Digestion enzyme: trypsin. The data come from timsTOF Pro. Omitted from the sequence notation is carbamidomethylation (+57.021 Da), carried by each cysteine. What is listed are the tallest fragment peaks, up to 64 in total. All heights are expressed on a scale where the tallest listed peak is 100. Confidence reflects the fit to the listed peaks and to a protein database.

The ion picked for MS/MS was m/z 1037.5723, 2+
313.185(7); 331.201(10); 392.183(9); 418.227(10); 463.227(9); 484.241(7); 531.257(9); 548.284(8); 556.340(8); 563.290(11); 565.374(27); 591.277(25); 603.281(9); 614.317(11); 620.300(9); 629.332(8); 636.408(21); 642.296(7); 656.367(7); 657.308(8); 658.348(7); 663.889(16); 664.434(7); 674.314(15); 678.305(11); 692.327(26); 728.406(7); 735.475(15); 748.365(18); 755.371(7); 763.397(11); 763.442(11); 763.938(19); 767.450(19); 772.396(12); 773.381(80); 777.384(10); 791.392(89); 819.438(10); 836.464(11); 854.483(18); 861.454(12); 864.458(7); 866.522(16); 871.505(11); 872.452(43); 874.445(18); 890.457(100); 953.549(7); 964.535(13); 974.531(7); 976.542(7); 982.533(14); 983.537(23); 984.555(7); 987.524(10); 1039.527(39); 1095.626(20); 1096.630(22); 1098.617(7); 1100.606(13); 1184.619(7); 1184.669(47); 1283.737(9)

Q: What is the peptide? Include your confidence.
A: AYLDQTVVPILLQAMSQLA - 0.99

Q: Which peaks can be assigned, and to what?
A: 313.185 = y3-H2O; 331.201 = y3; 392.183 = int(YLD); 418.227 = y4; 463.227 = b4; 531.257 = y5-H2O; 565.374 = int(PILLQ); 591.277 = b5; 603.281 = y6-NH3; 620.300 = y6; 636.408 = int(PILLQA); 674.314 = b6-H2O; 692.327 = b6; 748.365 = y7; 763.397 = a7; 773.381 = b7-H2O; 791.392 = b7; 861.454 = y8; 872.452 = b8-H2O; 890.457 = b8; 974.531 = y9; 987.524 = b9; 1100.606 = b10; 1184.669 = y11; 1283.737 = y12